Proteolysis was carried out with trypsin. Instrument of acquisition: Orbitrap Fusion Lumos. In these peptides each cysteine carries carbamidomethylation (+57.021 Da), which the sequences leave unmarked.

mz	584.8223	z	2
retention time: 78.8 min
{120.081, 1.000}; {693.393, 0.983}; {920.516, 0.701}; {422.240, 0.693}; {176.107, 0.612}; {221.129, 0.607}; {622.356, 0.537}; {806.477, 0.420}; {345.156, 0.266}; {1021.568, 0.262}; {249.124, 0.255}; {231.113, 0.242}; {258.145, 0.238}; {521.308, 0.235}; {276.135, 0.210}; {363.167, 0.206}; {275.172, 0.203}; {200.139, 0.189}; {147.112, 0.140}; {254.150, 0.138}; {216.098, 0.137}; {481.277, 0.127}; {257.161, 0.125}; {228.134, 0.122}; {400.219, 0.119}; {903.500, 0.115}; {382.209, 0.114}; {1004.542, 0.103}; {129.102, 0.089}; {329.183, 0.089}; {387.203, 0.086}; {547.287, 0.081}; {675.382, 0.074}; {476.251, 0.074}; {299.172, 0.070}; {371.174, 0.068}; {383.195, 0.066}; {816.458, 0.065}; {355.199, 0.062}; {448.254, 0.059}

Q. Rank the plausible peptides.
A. FTNLATVFQK, probability 0.99

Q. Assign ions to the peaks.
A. 120.08 -> imm F | 129.10 -> y1-H2O | 147.11 -> y1 | 200.14 -> NL-CO internal | 216.10 -> TN internal | 221.13 -> a2 | 228.13 -> NL internal | 231.11 -> b2-H2O | 249.12 -> b2 | 257.16 -> y2-H2O | 258.15 -> y2-NH3 | 275.17 -> y2 | 276.14 -> FQ internal | 299.17 -> NLA internal | 329.18 -> TNL internal | 345.16 -> b3-H2O | 363.17 -> b3 | 400.22 -> TNLA internal | 422.24 -> y3 | 448.25 -> a4 | 476.25 -> b4 | 521.31 -> y4 | 547.29 -> b5 | 622.36 -> y5 | 675.38 -> y6-H2O | 693.39 -> y6 | 806.48 -> y7 | 903.50 -> y8-NH3 | 920.52 -> y8 | 1004.54 -> y9-NH3 | 1021.57 -> y9

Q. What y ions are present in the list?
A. y1, y2, y3, y4, y5, y6, y7, y8 and y9.

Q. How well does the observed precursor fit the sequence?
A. Theory gives m/z 584.8217; the error is then +1.1 ppm.

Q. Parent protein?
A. acetyl-CoA C-acetyltransferase (g.36314, A0A1B6GLL4, Cuerna arida), residues 249 to 258 (other genes whose proteins hold it: 1).

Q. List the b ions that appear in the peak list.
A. b2, b3, b4 and b5.